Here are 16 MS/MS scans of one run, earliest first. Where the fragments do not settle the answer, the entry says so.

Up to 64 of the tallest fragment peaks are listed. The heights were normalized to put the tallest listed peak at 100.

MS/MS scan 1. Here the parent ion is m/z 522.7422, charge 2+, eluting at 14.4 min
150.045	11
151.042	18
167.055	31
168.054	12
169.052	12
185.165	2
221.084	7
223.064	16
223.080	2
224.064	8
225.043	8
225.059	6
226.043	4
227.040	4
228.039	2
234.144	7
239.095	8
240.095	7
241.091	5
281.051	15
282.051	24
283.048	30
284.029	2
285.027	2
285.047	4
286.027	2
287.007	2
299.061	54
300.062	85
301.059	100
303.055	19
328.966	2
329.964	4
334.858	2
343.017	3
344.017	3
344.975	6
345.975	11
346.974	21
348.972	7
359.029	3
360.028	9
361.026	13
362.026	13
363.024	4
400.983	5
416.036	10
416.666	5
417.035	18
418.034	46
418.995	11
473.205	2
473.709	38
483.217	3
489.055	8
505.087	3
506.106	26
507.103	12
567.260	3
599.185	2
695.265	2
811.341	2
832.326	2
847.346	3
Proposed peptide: VIHC[Carbamidomethyl]DADSK
Probability: 0.40
Explained peaks: y2 234.144 | y6 695.265 | y7 832.326 | y7++ 416.666 | y8++ 473.205 | b7 811.341 | a2 185.165

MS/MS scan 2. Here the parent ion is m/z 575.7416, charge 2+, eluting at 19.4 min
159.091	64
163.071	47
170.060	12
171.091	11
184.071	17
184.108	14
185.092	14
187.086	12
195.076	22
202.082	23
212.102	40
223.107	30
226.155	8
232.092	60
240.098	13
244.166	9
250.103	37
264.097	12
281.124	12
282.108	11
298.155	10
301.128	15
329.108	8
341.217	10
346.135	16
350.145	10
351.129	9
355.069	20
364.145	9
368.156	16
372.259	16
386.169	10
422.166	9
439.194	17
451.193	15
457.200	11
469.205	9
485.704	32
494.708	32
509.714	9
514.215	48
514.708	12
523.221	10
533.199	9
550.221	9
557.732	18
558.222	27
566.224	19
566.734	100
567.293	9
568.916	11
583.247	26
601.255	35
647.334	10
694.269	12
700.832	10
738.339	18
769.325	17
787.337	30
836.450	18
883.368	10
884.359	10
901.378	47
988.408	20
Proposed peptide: NPSSAGSWNSGS
Probability: 0.98
Explained peaks: y2 163.071 | y3 250.103 | y4 364.145 | y5 550.221 | y7 694.269 | b2 212.102 | b4 386.169 | b5 457.200 | b7 601.255 | b8 787.337 | b9 901.378 | b10 988.408 | y3-H2O 232.092 | y4-H2O 346.135 | y5-NH3 533.199 | b2-NH3 195.076 | b3-H2O 281.124 | b3-NH3 282.108 | b4-H2O 368.156 | b5-H2O 439.194 | b7-H2O 583.247 | b8-H2O 769.325 | b9-H2O 883.368 | b9-NH3 884.359 | a2 184.108 | precursor-H2O++ 566.734 | int NS-H2O 184.071 | int PS 185.092 | int NS 202.082 | int WN 301.128 | Imm-W 159.091

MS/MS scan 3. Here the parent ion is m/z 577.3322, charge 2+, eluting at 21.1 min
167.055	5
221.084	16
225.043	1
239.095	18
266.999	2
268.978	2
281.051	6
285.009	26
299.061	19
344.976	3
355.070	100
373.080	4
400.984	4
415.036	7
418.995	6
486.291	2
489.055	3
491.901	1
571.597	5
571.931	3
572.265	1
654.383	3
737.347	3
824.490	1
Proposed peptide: SNKGLPAPIEK
Probability: 0.75
Explained peaks: y4 486.291 | y6 654.383 | y8 824.490

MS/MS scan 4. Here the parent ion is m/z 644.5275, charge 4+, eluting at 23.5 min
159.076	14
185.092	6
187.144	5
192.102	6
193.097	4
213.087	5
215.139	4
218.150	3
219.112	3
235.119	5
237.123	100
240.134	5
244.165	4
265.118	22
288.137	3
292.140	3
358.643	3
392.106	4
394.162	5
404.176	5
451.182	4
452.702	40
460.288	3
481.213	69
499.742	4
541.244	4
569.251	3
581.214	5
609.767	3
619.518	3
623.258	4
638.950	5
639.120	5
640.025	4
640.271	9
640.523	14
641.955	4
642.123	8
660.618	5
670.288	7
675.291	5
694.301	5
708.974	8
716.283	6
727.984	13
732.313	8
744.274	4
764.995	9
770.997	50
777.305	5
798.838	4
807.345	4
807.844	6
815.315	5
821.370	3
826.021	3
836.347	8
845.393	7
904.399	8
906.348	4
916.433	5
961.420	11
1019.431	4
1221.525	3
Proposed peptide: TYETTLEK[Carbamidomethyl]C[Carbamidomethyl]C[Carbamidomethyl]AAADPHEC[Carbamidomethyl]YAK
Probability: 0.40
Other possibilities: TYETTLE[Carbamidomethyl]KC[Carbamidomethyl]C[Carbamidomethyl]AAADPHEC[Carbamidomethyl]YAK (prob. 0.10); TYE[Carbamidomethyl]TTLEKC[Carbamidomethyl]C[Carbamidomethyl]AAADPHEC[Carbamidomethyl]YAK (prob. 0.10); TYETTLEKC[Carbamidomethyl]C[Carbamidomethyl]AAAD[Carbamidomethyl]PHEC[Carbamidomethyl]YAK (prob. 0.05)
The site of the modification is ambiguous.
Explained peaks under the best match: y2 218.150 | y4 541.244 | y5 670.288 | y6 807.345 | y6++ 404.176 | y7 904.399 | y7++ 452.702 | y8 1019.431 | y16+++ 660.618 | y17+++ 694.301 | y18+++ 727.984 | y19+++ 770.997 | b2 265.118 | b3 394.162 | b14++ 836.347 | a2 237.123 | precursor-H2O++++ 640.025 | precursor-NH3++++ 640.271 | int DP-CO 185.092 | int TL-CO 187.144 | int DP 213.087 | int TL 215.139 | int PH 235.119 | int C[Carbamidomethyl]C[Carbamidomethyl]A 392.106 | precursor-NH3++++ M+1 640.523

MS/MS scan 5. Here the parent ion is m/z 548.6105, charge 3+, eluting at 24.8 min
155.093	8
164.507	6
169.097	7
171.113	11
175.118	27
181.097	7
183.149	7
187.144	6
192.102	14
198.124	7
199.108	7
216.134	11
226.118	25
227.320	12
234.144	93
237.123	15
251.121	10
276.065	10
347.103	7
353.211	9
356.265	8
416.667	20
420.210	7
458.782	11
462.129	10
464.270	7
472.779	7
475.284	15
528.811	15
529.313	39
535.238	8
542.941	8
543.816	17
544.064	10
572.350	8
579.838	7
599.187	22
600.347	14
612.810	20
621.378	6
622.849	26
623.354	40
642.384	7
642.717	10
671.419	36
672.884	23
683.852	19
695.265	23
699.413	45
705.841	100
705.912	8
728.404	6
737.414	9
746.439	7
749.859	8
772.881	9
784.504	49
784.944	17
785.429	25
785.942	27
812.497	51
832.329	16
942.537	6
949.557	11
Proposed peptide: VLRGSSVIHC[Carbamidomethyl]DADSK
Probability: 0.99
Explained peaks: y2 234.144 | y4 420.210 | y5 535.238 | y6 695.265 | y7 832.329 | y7++ 416.667 | y14++ 772.881 | b6 600.347 | b7 699.413 | b8 812.497 | b9 949.557 | b9++ 475.284 | b11++ 612.810 | b13++ 705.841 | y2-H2O 216.134 | a6 572.350 | a7 671.419 | a8 784.504 | precursor-NH3+++ 542.941 | int C[Carbamidomethyl]DA 347.103 | int C[Carbamidomethyl]DAD 462.129

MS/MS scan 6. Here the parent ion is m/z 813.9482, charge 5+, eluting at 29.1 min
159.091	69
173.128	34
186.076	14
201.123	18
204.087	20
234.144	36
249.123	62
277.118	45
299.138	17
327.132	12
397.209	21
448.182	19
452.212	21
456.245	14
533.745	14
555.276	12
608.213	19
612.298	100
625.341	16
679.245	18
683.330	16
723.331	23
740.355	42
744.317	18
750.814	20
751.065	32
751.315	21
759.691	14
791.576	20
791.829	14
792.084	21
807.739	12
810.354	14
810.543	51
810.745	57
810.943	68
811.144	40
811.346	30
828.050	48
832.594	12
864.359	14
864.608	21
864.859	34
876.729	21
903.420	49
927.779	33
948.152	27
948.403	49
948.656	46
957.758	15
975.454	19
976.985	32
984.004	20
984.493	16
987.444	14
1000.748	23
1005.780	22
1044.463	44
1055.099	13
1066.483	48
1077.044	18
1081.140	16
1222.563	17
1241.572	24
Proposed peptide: FEGNC[Carbamidomethyl]AEQDGSGWWMNKC[Carbamidomethyl]HAGH[Carbamidomethyl]LNGVYYQGGTYSK
Probability: 0.10
Other possibilities: FEGNC[Carbamidomethyl]AEQDGSGWWMNKC[Carbamidomethyl]H[Carbamidomethyl]AGHLNGVYYQGGTYSK (prob. 0.10); FEGNC[Carbamidomethyl]AEQDGSGWWMNK[Carbamidomethyl]C[Carbamidomethyl]HAGHLNGVYYQGGTYSK (prob. 0.10)
The site of the modification is ambiguous.
Explained peaks under the best match: y2 234.144 | y3 397.209 | y5 555.276 | y6 612.298 | y7 740.355 | y8 903.420 | y8++ 452.212 | y9 1066.483 | y9++ 533.745 | y11 1222.563 | y22+++ 876.729 | y24+++ 957.758 | y26+++ 1005.780 | b2 277.118 | b4 448.182 | b5 608.213 | b6 679.245 | b26+++ 1000.748 | b27+++ 1055.099 | y7-NH3 723.331 | a2 249.123 | precursor-NH3^5 810.543 | int YY-CO 299.138 | int YY 327.132 | Imm-W 159.091 | precursor-NH3^5 M+1 810.745 | precursor-NH3^5 M+2 810.943 | precursor-NH3^5 M+3 811.144

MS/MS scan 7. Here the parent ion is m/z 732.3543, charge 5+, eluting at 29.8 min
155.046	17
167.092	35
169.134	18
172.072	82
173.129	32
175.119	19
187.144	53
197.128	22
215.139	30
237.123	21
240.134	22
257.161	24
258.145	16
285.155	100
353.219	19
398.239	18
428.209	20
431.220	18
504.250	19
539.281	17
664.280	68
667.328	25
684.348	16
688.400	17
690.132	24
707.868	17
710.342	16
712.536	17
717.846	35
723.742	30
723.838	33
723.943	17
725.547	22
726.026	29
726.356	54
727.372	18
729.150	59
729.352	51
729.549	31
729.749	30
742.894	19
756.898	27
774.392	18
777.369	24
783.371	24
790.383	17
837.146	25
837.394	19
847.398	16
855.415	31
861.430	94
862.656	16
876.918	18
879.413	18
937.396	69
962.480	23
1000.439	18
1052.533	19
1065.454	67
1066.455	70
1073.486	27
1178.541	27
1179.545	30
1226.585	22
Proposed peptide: LTVDKSRWQQGNVFSC[Carbamidomethyl]SVMHEALH[Carbamidomethyl]NHYTQK
Probability: 0.15
Other possibilities: LTVDKSRWQQGNVFSC[Carbamidomethyl]SVMH[Carbamidomethyl]EALHNHYTQK (prob. 0.15); LTVDKSRWQQGNVFSC[Carbamidomethyl]SVMHEALHNH[Carbamidomethyl]YTQK (prob. 0.05)
The site of the modification is ambiguous.
Explained peaks under the best match: y4 539.281 | y6 790.383 | y11++ 717.846 | y12++ 783.371 | y17++ 1073.486 | b2 215.139 | b13++ 756.898 | y2-H2O 257.161 | y2-NH3 258.145 | b2-H2O 197.128 | a2 187.144

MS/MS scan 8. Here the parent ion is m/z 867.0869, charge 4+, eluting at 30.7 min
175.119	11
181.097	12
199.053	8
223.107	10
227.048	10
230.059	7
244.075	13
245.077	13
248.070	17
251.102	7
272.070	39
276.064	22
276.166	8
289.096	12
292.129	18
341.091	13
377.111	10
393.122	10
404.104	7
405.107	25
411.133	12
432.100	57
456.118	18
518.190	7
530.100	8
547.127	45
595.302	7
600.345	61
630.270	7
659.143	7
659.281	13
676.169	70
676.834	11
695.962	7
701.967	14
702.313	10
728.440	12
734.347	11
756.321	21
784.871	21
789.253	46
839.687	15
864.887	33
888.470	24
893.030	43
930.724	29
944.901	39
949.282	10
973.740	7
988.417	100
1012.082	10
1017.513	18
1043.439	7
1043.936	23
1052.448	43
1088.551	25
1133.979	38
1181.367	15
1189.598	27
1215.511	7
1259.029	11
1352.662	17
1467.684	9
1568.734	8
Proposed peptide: C[Carbamidomethyl]Q[Ammonia-loss]C[Carbamidomethyl]DELC[Carbamidomethyl]SYYQSC[Carbamidomethyl]C[Carbamidomethyl]TDYTAEC[Carbamidomethyl]KPQVTR
Probability: 0.75
Explained peaks: y1 175.119 | y2 276.166 | y5 600.345 | y6 728.440 | y7 888.470 | y8 1017.513 | y9 1088.551 | y10 1189.598 | y10++ 595.302 | y11 1352.662 | y11++ 676.834 | y12 1467.684 | y12++ 734.347 | y13 1568.734 | y13++ 784.871 | y14++ 864.887 | y15++ 944.901 | y15+++ 630.270 | y16++ 988.417 | y16+++ 659.281 | y17++ 1052.448 | y17+++ 701.967 | y18++ 1133.979 | y18+++ 756.321 | y19++ 1215.511 | y20++ 1259.029 | y20+++ 839.687 | y21+++ 893.030 | y22+++ 930.724 | y23+++ 973.740 | y24+++ 1012.082 | b2 272.070 | b3 432.100 | b4 547.127 | b5 676.169 | b6 789.253 | b7 949.282 | y17-H2O++ 1043.439 | y17-NH3++ 1043.936 | b4-NH3 530.100 | b5-NH3 659.143 | b9-H2O 1181.367 | a2 244.075 | a3 404.104 | int SY-CO 223.107 | int C[Carbamidomethyl]S-H2O 230.059 | int DE 245.077 | int C[Carbamidomethyl]S 248.070 | int SY 251.102 | int C[Carbamidomethyl]D 276.064 | int YQ 292.129 | int C[Carbamidomethyl]TD 377.111 | int C[Carbamidomethyl]SY-H2O 393.122 | int C[Carbamidomethyl]DE 405.107 | int C[Carbamidomethyl]SY 411.133 | int C[Carbamidomethyl]DEL 518.190

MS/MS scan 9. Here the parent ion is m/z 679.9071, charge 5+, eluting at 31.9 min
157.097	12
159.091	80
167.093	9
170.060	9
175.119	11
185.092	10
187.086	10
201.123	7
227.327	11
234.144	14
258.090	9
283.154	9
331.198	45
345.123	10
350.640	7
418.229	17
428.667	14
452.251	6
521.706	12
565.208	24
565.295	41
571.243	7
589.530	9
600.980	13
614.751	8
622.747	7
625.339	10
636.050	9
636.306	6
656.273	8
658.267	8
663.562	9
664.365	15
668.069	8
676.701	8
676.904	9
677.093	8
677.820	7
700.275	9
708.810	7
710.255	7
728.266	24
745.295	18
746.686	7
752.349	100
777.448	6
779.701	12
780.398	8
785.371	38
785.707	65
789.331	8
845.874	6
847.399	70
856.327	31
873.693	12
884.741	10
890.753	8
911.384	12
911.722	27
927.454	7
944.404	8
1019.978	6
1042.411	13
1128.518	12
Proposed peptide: SPC[Carbamidomethyl]YGYQWVSEEHEEAH[Carbamidomethyl]HTAYLVFSPSK
Probability: 0.20
Other possibilities: SPC[Carbamidomethyl]YGYQWVSEEH[Carbamidomethyl]EEAHHTAYLVFSPSK (prob. 0.20); SPC[Carbamidomethyl]YGYQWVSEEHEEAHH[Carbamidomethyl]TAYLVFSPSK (prob. 0.10); SPC[Carbamidomethyl]YGYQWVSEEHEE[Carbamidomethyl]AHHTAYLVFSPSK (prob. 0.05)
The site of the modification is ambiguous.
Explained peaks under the best match: y2 234.144 | y3 331.198 | y4 418.229 | y5 565.295 | y5++ 283.154 | y6 664.365 | y7 777.448 | y11++ 625.339 | y17++ 1019.978 | y19+++ 752.349 | y20+++ 785.371 | y21+++ 847.399 | b2 185.092 | b3 345.123 | b5 565.208 | b6 728.266 | b7 856.327 | b8 1042.411 | b21+++ 873.693 | b22+++ 911.384 | b23+++ 944.404 | b6-H2O 710.255 | a2 157.097 | a6 700.275 | int PC[Carbamidomethyl] 258.090 | Imm-W 159.091 | y20+++ M+1 785.707 | b22+++ M+1 911.722

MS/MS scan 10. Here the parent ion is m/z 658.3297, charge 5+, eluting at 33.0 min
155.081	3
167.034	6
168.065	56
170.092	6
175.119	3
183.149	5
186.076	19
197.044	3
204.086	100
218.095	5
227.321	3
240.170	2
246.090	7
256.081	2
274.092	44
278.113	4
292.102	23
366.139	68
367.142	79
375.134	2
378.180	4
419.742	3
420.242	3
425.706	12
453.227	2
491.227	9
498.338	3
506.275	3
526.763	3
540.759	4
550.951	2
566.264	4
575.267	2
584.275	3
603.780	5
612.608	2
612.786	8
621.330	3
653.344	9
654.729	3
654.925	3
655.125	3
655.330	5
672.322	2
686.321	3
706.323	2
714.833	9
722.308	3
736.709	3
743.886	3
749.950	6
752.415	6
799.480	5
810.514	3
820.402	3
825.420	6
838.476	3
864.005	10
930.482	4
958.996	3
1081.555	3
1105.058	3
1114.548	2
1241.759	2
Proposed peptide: KPDVSHGEMVSGFGPIYNYKDTIVFKCQK
Probability: 0.99
Explained peaks: y3 378.180 | y4 506.275 | y5 653.344 | y6 752.415 | y12++ 743.886 | y13++ 825.420 | y15++ 930.482 | y16++ 958.996 | y19+++ 736.709 | b8++ 425.706 | b9++ 491.227 | b10++ 540.759 | b11++ 584.275 | b12++ 612.786 | b13++ 686.321 | b14++ 714.833 | b11-H2O++ 575.267 | b12-H2O++ 603.780 | b14-NH3++ 706.323 | precursor-H2O^5 654.729 | precursor-NH3^5 654.925 | precursor-NH3^5 M+1 655.125 | precursor-NH3^5 M+2 655.330

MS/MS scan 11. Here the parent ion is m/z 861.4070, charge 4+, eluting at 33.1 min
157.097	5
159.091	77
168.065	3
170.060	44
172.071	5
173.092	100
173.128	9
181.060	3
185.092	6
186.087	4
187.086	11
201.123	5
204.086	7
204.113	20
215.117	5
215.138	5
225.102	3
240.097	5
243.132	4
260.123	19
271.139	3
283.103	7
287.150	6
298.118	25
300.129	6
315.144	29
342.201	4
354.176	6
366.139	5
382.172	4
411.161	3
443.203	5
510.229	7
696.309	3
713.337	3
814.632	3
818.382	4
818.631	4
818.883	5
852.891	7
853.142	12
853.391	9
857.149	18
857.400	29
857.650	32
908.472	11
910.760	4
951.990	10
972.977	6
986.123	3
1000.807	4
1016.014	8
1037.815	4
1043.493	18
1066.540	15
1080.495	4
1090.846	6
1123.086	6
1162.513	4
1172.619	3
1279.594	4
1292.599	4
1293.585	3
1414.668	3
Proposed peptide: WQQGNVFSC[Carbamidomethyl]SVMHEALHNHYTQKSLSLSPG
Probability: 0.60
Explained peaks: y2 173.092 | y3 260.123 | y24+++ 910.760 | y27+++ 1000.807 | y28+++ 1043.493 | b2 315.144 | b3 443.203 | b6 713.337 | b28+++ 1090.846 | b2-NH3 298.118 | b6-NH3 696.309 | a2 287.150 | precursor-NH3++++ 857.149 | int SP-CO 157.097 | int GN 172.071 | int SL-CO 173.128 | int SP 185.092 | int QG 186.087 | int SL 201.123 | int GNV 271.139 | int QGN 300.129 | Imm-W 159.091 | precursor-NH3++++ M+1 857.400 | precursor-NH3++++ M+2 857.650

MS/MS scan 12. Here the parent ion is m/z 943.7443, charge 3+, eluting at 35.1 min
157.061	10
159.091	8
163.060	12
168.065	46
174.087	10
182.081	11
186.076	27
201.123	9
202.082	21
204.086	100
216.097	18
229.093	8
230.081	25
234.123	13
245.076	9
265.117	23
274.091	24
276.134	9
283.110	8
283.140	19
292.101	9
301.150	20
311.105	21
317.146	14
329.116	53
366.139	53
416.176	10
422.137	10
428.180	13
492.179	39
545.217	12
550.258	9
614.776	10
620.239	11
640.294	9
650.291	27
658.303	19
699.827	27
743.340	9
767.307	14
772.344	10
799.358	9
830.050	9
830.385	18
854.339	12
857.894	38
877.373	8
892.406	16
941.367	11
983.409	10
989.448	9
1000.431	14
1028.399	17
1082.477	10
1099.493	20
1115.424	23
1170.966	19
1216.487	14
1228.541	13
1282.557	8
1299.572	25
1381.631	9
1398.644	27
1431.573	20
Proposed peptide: NSVDELNNNVEAVSQTSSSSFQYM[Oxidation]Y
Probability: 0.99
Explained peaks: y1 182.081 | y2 329.116 | y3 492.179 | y4 620.239 | y5 767.307 | y6 854.339 | y7 941.367 | y8 1028.399 | y9 1115.424 | y10 1216.487 | y12 1431.573 | b2 202.082 | b3 301.150 | b4 416.176 | b5 545.217 | b6 658.303 | b7 772.344 | b9 1000.431 | b10 1099.493 | b11 1228.541 | b12 1299.572 | b13 1398.644 | y2-CH4SO 265.117 | y2-H2O 311.105 | y3-CH4SO 428.180 | y7-CH4SO 877.373 | b3-H2O 283.140 | b6-H2O 640.294 | b9-NH3 983.409 | b10-NH3 1082.477 | b12-NH3 1282.557 | b13-NH3 1381.631 | a2 174.087 | int SQ 216.097 | int NN 229.093 | int DE 245.076 | int FQ 276.134 | int SQT 317.146

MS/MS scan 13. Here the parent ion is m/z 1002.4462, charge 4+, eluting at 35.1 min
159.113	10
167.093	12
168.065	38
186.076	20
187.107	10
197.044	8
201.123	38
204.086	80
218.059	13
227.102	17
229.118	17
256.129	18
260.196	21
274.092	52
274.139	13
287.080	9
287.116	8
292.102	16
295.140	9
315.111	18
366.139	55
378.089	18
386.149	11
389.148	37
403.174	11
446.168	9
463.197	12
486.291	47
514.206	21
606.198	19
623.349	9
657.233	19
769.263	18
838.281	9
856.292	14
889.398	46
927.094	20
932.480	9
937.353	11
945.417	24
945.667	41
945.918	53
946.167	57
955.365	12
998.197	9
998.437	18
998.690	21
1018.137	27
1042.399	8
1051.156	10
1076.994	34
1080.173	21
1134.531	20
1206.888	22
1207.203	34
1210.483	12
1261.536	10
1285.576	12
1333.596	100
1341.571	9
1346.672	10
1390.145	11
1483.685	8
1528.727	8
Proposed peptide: DLC[Carbamidomethyl]GC[Carbamidomethyl]YSVSSVLPGC[Carbamidomethyl]AQPWNH[Carbamidomethyl]GETFTC[Carbamidomethyl]TAAHPELK
Probability: 0.30
Other possibilities: DLC[Carbamidomethyl]GC[Carbamidomethyl]YSVSSVLPGC[Carbamidomethyl]AQPWNHGE[Carbamidomethyl]TFTC[Carbamidomethyl]TAAHPELK (prob. 0.05)
The site of the modification is ambiguous.
Explained peaks under the best match: y2 260.196 | y4 486.291 | y5 623.349 | y18++ 1076.994 | y23++ 1333.596 | y23+++ 889.398 | y24++ 1390.145 | y24+++ 927.094 | y27+++ 1018.137 | y28+++ 1051.156 | y29+++ 1080.173 | y30+++ 1134.531 | y32+++ 1206.888 | y33++++ 945.417 | b2 229.118 | b3 389.148 | b4 446.168 | b5 606.198 | b6 769.263 | b7 856.292 | b8 955.365 | b9 1042.399 | b12 1341.571 | b7-H2O 838.281 | b8-H2O 937.353 | b11-H2O 1210.483 | a2 201.123 | precursor-NH3++++ 998.197 | int SV-CO 159.113 | int SV 187.107 | int C[Carbamidomethyl]G 218.059 | int PE 227.102 | int SVS-H2O 256.129 | int SVS 274.139 | int PGC[Carbamidomethyl] 315.111 | int C[Carbamidomethyl]GC[Carbamidomethyl] 378.089 | int PGC[Carbamidomethyl]A 386.149 | int PGC[Carbamidomethyl]AQ 514.206 | y33++++ M+1 945.667 | y33++++ M+2 945.918 | y33++++ M+3 946.167

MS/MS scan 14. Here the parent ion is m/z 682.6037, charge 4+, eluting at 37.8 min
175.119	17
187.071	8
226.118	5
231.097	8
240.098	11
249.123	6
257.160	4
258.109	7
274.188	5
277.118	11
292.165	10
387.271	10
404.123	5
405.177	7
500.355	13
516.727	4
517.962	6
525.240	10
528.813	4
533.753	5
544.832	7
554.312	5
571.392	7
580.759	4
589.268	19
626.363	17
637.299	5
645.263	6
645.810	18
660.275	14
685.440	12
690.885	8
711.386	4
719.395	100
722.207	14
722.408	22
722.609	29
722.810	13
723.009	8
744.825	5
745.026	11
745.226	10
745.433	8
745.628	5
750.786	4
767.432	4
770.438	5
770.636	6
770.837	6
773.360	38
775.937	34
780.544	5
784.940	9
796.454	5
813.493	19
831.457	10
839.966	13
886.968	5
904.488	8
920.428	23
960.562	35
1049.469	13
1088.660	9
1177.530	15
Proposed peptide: ANSVTWNPHKM[Oxidation]MGVPLQC[Carbamidomethyl]SALLVR isolated at M+2
Probability: 0.20
Other possibilities: ANSVTWNPHKMM[Oxidation]GVPLQC[Carbamidomethyl]SALLVR isolated at M+2 (prob. 0.20); ANSVTWNP[Oxidation]HKMMGVPLQC[Carbamidomethyl]SALLVR isolated at M+2 (prob. 0.10); ANSVTWNPHKMMGVP[Oxidation]LQC[Carbamidomethyl]SALLVR isolated at M+2 (prob. 0.10)
The site of the modification is ambiguous.
Explained peaks under the best match: y1 175.119 | y2 274.188 | y3 387.271 | y4 500.355 | y5 571.392 | b7 773.360 | y2-NH3 257.160

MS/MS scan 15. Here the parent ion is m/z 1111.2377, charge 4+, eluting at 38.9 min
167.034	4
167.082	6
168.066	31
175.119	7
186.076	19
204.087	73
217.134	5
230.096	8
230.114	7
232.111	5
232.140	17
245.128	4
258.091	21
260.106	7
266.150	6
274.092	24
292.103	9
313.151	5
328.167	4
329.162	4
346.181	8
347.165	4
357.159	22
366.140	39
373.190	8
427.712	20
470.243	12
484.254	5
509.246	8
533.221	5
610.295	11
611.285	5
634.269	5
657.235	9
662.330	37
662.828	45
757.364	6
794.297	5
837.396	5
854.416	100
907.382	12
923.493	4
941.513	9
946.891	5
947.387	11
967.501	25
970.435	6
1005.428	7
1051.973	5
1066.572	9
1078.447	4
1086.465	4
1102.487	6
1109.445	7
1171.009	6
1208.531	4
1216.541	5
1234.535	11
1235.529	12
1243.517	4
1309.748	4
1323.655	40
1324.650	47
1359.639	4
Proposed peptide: QMLC[Carbamidomethyl]TC[Carbamidomethyl]LGNGVSC[Carbamidomethyl]QETAVTQTYGGNSN[Deamidated]GEPC[Carbamidomethyl]VLPFTYNGR
Probability: 0.80
Other possibilities: QMLC[Carbamidomethyl]TC[Carbamidomethyl]LGNGVSC[Carbamidomethyl]QETAVTQTYGGN[Deamidated]SNGEPC[Carbamidomethyl]VLPFTYNGR (prob. 0.15)
The site of the modification is ambiguous.
Explained peaks under the best match: y1 175.119 | y2 232.140 | y3 346.181 | y4 509.246 | y5 610.295 | y6 757.364 | y7 854.416 | y7++ 427.712 | y8 967.501 | y8++ 484.254 | y9 1066.572 | y11 1323.655 | y11++ 662.330 | y18++ 970.435 | y19++ 1051.973 | y20++ 1102.487 | b2 260.106 | b3 373.190 | b4 533.221 | b5 634.269 | b6 794.297 | b7 907.382 | b9 1078.447 | b11 1234.535 | y7-NH3 837.396 | y22-NH3++ 1208.531 | b8-NH3 947.387 | a2 232.111 | int PF-CO 217.134 | int PC[Carbamidomethyl]-CO 230.096 | int TQ 230.114 | int PF 245.128 | int PC[Carbamidomethyl] 258.091 | int PC[Carbamidomethyl]V 357.159 | int PC[Carbamidomethyl]VL 470.243 | y11++ M+1 662.828 | b11 M+1 1235.529 | y11 M+1 1324.650

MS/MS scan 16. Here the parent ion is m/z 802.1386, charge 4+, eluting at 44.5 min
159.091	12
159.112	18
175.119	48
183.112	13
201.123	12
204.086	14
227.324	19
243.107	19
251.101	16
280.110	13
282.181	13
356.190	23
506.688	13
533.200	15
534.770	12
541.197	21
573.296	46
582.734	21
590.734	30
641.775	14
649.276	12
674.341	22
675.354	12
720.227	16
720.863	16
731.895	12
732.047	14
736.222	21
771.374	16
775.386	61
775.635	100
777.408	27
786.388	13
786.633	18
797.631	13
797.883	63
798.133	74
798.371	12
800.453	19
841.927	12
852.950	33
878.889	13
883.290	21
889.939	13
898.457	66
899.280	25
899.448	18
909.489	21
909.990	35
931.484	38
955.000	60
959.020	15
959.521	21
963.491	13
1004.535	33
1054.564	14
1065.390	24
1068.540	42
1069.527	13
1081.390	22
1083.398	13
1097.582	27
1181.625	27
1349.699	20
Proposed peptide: M[Dioxidation]PC[Carbamidomethyl]AEDYLSVVLNQLC[Carbamidomethyl]VLHEKTPVSDR
Probability: 0.85
Explained peaks: y1 175.119 | y5 573.296 | y6 674.341 | y8 931.484 | y9 1068.540 | y9++ 534.770 | y10 1181.625 | y12++ 720.863 | y13++ 777.408 | y15++ 898.457 | y16++ 955.000 | y17++ 1004.535 | y19++ 1097.582 | y19+++ 732.047 | b6 736.222 | b7 899.280 | y15-NH3++ 889.939 | b9-H2O 1081.390 | precursor-H2O++++ 797.631 | precursor-NH3++++ 797.883 | int LS-H2O 183.112 | int LS 201.123 | int NQ 243.107 | int LNQ 356.190 | precursor-NH3++++ M+1 798.133

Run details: Sample conditions: material: plasma. Cleaved with trypsin. The method of fragmentation was HCD.